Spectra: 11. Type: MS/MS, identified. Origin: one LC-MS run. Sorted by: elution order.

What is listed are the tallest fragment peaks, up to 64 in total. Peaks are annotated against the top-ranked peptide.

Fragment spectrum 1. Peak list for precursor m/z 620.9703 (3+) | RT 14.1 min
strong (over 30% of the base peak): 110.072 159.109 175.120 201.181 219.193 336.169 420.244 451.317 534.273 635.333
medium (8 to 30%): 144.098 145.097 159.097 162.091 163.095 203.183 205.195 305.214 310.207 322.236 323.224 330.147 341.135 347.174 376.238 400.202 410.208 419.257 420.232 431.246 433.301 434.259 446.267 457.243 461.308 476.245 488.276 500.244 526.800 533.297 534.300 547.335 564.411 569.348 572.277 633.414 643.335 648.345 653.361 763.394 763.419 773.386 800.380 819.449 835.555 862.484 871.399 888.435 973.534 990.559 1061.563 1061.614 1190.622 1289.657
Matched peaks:
y1 175.120
y4 488.276
y6 763.419
y7 862.484
y9 1061.563
y10 1190.622
b1 420.244
b2 534.273
b3 2+ 336.169
b4 800.380
b6 2+ 500.244
a3 643.335
internal QFA 347.174
imm(H) 110.072
cleaved tag 305.214
Proposed peptide: [iTRAQ8plex]-DNHEAQVQFALER (prob. 99%)
Molecular formula: C73[13C]7H125N24[15N]O26; Calculated monoisotopic mass: 1859.9433 Da

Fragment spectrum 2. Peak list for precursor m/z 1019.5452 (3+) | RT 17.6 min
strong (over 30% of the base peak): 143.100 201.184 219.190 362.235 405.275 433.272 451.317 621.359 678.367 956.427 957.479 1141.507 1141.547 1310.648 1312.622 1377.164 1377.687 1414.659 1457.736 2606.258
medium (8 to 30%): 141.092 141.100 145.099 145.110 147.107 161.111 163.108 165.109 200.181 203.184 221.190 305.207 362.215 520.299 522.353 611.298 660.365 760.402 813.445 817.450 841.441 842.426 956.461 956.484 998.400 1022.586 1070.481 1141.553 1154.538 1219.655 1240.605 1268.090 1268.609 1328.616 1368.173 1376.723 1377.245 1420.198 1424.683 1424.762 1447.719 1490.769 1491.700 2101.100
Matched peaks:
y1 451.317
y2 522.353
y6 1022.586
y18 2101.100
b1 362.235
b2 433.272
b3 520.299
b4 621.359
b5 678.367
b6 841.441
b7 956.461
b9 1141.547
b10 1240.605
b24 2606.258
y11-NH3 1447.719
b5-H2O 660.365
a2 405.275
Proposed peptide: [iTRAQ8plex]-GASTGYDNAVALPAGGRGDEEELAK[iTRAQ8plex] (prob. 99%)
Molecular formula: C116[13C]14H210N36[15N]2O46; Calculated monoisotopic mass: 3055.5672 Da

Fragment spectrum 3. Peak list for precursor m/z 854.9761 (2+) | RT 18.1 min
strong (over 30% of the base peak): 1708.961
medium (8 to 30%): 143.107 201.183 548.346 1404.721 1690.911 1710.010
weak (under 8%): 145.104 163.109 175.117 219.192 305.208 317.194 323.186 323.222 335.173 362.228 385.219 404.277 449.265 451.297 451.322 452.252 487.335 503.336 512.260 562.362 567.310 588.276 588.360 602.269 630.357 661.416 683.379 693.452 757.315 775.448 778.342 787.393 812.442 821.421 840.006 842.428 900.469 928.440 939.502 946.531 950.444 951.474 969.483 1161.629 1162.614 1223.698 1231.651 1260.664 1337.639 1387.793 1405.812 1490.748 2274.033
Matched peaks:
y1 175.117
y8 821.421
y11 1161.629
b1 362.228
b2 449.265
b4 661.416
b5 775.448
y3-NH3 385.219
Proposed peptide: [iTRAQ8plex]-GSVINISSTSGLNR (prob. 90%)
Molecular formula: C64[13C]7H125N22[15N]O25; Calculated monoisotopic mass: 1707.9422 Da

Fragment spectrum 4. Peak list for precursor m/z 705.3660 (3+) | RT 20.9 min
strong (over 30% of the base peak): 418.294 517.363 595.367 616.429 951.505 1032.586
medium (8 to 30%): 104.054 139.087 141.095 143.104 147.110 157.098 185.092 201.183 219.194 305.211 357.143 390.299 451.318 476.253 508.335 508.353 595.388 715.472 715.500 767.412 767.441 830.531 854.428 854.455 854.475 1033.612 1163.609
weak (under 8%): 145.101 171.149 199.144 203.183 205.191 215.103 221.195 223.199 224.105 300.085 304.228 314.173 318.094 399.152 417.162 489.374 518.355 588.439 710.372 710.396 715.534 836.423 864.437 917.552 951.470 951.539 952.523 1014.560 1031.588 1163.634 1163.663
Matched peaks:
y1 451.318
y2 508.335
y3 595.367
y4 710.396
y5 767.412
y6 854.455
y7 951.505
y7 2+ 476.253
b1 418.294
b2 517.363
b3 616.429
b4 715.500
b5 830.531
b6 917.552
b7 1032.586
b8 1163.634
b7-H2O 1014.560
a1 390.299
a2 489.374
a3 588.439
internal PS-CO 157.098
internal VV-CO 171.149
internal PS 185.092
internal VV 199.144
internal VD 215.103
internal DSD 318.094
internal VDSD 417.162
imm(M) 104.054
cleaved tag 305.211
Proposed peptide: [iTRAQ8plex]-IVVVDSDMPSGDSGK[iTRAQ8plex] (prob. 99%)
Molecular formula: C76[13C]14H152N22[15N]2O31S; Calculated monoisotopic mass: 2113.1186 Da

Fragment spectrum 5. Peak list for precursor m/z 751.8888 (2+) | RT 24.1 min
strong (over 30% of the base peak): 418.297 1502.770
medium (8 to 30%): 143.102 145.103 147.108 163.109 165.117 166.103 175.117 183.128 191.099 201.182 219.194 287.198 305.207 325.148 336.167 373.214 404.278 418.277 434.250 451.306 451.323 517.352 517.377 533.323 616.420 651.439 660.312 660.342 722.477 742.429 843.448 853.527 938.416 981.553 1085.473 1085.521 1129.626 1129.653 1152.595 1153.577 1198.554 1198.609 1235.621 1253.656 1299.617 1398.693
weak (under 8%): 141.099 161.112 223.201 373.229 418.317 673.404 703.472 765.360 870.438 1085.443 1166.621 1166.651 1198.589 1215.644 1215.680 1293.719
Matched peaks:
y1 175.117
y6 660.342
y8 938.416
y9 1085.473
b1 418.297
b4 843.448
parent 1502.770
Proposed peptide: [iTRAQ8plex]-LFYDGEEVAR (prob. 90%)
Molecular formula: C61[13C]7H103N16[15N]O21; Calculated monoisotopic mass: 1501.7720 Da

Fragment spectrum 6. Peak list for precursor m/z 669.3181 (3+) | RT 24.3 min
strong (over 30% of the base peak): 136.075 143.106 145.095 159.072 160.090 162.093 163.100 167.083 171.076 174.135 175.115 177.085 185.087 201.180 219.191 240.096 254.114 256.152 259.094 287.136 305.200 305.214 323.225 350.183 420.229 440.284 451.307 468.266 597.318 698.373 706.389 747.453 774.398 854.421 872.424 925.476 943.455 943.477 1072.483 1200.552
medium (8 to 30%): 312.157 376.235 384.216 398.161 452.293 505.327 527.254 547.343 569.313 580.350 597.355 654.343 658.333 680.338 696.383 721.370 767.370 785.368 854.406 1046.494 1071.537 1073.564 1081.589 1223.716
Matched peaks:
y2 177.085
b2 597.318
b3 698.373
b5 872.424
b6 943.477
b8 1200.552
y3-H2O 287.136
y10-NH3 1046.494
b5-H2O 854.421
a1 440.284
a2 569.313
imm(Y) 136.075
cleaved tag 305.214
Proposed peptide: [iTRAQ8plex]-YETSSAEQVTTSLQSA (prob. 90%)
Molecular formula: C77[13C]7H136N21[15N]O34; Calculated monoisotopic mass: 2004.9794 Da

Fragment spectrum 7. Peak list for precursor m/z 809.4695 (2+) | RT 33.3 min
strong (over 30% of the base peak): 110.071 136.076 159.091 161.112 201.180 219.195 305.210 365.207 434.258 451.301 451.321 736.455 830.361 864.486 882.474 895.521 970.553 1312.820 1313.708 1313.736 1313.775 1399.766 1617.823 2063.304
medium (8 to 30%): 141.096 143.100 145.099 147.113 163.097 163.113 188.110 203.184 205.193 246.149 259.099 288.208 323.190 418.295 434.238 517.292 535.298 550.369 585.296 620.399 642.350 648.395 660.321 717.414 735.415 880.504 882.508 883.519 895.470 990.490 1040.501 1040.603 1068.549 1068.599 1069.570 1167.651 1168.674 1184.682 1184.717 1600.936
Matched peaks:
y1 451.321
y3 736.455
y4 883.519
y5 970.553
y7 1184.682
b1 434.258
b2 535.298
b3 648.395
b4 735.415
b5 882.474
b6 1068.549
b7 1167.651
b2-H2O 517.292
b4-H2O 717.414
b5-H2O 864.486
a3 620.399
imm(W) 159.091
cleaved tag 305.210
Proposed peptide: [iTRAQ8plex]-ETLSFWVK[iTRAQ8plex] (prob. 99%)
Molecular formula: C63[13C]14H120N16[15N]2O19; Calculated monoisotopic mass: 1616.9388 Da

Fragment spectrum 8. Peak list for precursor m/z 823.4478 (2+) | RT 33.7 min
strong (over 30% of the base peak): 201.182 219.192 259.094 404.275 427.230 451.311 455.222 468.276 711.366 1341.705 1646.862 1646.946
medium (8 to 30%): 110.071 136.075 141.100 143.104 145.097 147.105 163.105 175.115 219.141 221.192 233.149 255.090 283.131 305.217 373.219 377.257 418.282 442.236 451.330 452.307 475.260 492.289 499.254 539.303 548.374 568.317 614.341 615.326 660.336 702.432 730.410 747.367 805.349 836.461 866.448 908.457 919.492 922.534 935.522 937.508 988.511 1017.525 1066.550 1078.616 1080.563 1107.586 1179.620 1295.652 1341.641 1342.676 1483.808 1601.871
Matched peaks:
y4 492.289
y8 836.461
y9 935.522
y11 1107.586
b1 468.276
b2 539.303
b4 711.366
y4-NH3 475.260
imm(Y) 136.075
Proposed peptide: [iTRAQ8plex]-YAGDVSSGIIFGR (prob. 90%)
Molecular formula: C67[13C]7H116N19[15N]O22; Calculated monoisotopic mass: 1644.8778 Da

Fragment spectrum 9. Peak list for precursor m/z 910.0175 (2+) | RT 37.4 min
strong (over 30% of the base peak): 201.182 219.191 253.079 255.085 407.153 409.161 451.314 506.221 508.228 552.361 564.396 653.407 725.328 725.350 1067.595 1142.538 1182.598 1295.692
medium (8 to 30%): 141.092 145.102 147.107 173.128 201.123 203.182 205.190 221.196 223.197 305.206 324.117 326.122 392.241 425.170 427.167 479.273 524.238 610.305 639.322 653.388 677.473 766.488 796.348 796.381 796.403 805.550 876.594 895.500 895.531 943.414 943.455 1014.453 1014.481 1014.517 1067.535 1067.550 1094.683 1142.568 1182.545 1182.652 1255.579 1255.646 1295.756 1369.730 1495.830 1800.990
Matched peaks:
y1 451.314
y2 564.396
y3 677.473
y4 805.550
y5 876.594
y7 1094.683
b1 392.241
b2 479.273
b4 725.350
b5 796.381
b6 943.455
b7 1014.481
b8 1142.538
b9 1255.646
Proposed peptide: [iTRAQ8plex]-SSMDAFAQILK[iTRAQ8plex] (prob. 99%)
Molecular formula: C67[13C]14H135N19[15N]2O23S; Calculated monoisotopic mass: 1818.0171 Da

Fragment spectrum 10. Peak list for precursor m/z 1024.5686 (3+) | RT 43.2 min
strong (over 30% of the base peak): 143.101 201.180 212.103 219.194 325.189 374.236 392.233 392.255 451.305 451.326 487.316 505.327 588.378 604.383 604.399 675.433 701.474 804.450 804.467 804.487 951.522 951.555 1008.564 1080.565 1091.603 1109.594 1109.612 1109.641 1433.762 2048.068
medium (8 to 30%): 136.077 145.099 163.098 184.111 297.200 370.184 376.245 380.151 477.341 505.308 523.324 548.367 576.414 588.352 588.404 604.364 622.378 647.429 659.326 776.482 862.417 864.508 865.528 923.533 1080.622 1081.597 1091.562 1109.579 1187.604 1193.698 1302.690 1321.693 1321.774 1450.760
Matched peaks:
y1 451.326
y2 588.378
y3 701.474
y4 864.508
y7 1193.698
y9 1450.760
b2 505.327
b3 604.399
b4 675.433
b5 804.467
b6 951.555
b7 1008.564
b8 1109.612
y9-NH3 1433.762
b2-H2O 487.316
b8-H2O 1091.603
b10-H2O 1302.690
a2 477.341
a5 776.482
internal PNI 325.189
imm(Y) 136.077
Proposed peptide: [iTRAQ8plex]-SIVAEFGTPNISTEQLSEYIHK[iTRAQ8plex] (prob. 99%)
Molecular formula: C124[13C]14H219N33[15N]2O43; Calculated monoisotopic mass: 3070.6436 Da

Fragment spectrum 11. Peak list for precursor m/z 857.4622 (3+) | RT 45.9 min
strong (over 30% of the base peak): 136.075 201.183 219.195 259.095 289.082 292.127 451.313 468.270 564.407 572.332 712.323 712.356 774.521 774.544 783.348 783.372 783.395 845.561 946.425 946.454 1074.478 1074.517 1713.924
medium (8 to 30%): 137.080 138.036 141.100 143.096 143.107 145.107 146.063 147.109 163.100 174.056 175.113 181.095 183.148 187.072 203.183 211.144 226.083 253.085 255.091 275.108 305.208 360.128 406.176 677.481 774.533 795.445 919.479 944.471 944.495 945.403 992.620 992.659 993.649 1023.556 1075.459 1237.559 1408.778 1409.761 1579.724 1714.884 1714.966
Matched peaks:
y1 451.313
y2 564.407
y3 677.481
y4 774.544
y5 845.561
y6 992.659
b1 468.270
b3 712.356
b4 783.372
b5 946.454
b6 1074.517
b7 1237.559
imm(Y) 136.075
imm(Y) 13C 137.080
Proposed peptide: [iTRAQ8plex]-YEDAYQYQNVFAPLIK[iTRAQ8plex] (prob. 99%)
Molecular formula: C107[13C]14H180N26[15N]2O33; Calculated monoisotopic mass: 2569.3678 Da

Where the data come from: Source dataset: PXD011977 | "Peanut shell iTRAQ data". Sample: Arachis hypogaea. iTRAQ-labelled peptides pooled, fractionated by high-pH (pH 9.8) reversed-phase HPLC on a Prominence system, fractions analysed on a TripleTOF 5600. Sample conditions: run type: fraction series; material: shell; extract: high-pH reversed-phase peptide fraction; itraq channels: mixed treatment conditions. Protease for the digest: trypsin. Acquisition instrument: TripleTOF 5600.